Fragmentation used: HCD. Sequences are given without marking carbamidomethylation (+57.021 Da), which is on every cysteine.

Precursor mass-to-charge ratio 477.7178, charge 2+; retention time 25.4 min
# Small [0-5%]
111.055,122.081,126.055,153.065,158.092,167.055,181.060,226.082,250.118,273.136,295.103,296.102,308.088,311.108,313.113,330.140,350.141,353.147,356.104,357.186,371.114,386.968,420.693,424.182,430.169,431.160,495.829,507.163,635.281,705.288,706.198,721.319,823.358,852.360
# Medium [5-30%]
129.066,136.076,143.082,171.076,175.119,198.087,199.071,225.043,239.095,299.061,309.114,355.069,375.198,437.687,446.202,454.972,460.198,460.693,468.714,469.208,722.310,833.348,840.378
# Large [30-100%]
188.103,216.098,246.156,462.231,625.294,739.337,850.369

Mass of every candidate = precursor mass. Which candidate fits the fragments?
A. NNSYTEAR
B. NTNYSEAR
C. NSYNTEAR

Answer: B
Series b and y, matched ions: 5 for A, 10 for B and 5 for C.

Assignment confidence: 0.99
Ion assignments:
Imm-Y: 136.076
y1-17: 158.092
y1: 175.119
a2: 188.103
b2-18: 198.087
b2-17: 199.071
b2: 216.098
y2: 246.156
b3-17: 313.113
b3: 330.140
y3-18: 357.186
y3: 375.198
y7^2: 420.693
y4: 462.231
p-18^2: 468.714
p-17^2: 469.208
y5: 625.294
y6-18: 721.319
y6-17: 722.310
y6: 739.337
y7-17: 823.358
y7: 840.378